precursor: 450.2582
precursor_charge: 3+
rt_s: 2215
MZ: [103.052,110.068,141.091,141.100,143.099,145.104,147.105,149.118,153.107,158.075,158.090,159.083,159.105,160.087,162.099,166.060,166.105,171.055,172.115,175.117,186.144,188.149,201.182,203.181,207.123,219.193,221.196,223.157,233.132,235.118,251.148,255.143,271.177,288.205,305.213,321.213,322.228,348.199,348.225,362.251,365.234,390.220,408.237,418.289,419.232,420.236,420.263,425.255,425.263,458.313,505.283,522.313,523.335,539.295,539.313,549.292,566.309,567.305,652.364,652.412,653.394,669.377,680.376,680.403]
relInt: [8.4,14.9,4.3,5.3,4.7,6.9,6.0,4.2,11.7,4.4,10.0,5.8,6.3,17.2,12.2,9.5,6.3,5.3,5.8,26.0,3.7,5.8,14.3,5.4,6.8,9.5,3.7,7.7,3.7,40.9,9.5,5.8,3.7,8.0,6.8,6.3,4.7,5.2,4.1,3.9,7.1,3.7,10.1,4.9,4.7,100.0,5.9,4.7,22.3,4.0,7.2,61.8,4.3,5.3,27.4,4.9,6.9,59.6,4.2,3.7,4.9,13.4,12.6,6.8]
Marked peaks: y1 +R = 175.117; y2 +L = 288.205; y3 +H = 425.263; y4 +P = 522.313; y5 +F = 669.377; b1 +[iTRAQ8plex]-D = 420.236; b2 +F = 567.305; b3 +L = 680.403; y1-NH3 = 158.090; y2-NH3 = 271.177; y3-NH3 = 408.237; y4-NH3 = 505.283; y5-NH3 = 652.364; b2-H2O = 549.292; a2 = 539.313; int(PH-CO) = 207.123; int(HL-CO) = 223.157; int(PH) = 235.118; int(HL) = 251.148; int(PHL) = 348.199; intact tag = 305.213
Proposed sequence: [iTRAQ8plex]-DFLFPHLR
Confidence: almost certain
Lower-ranked matches: none in contention
Monoisotopic mass: 1347.7606 Da
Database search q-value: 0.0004
Observed mass: 1347.753 Da
Residues whose order the peaks leave open: none

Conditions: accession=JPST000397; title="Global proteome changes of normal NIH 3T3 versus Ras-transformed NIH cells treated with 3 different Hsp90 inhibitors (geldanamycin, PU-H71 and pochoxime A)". The sample under study is from Mus musculus. Sample details: material: cultured fibroblast cells; time: 24 h treatment; medium: DMEM with 10% fetal bovine serum; mixed in run: normal NIH-3T3 and Ras-transformed NIH-3T3 cells treated with vehicle (DMSO), geldanamycin, PU-H71 or pochoxime A. Cleaved with trypsin. Recorded on TripleTOF 5600.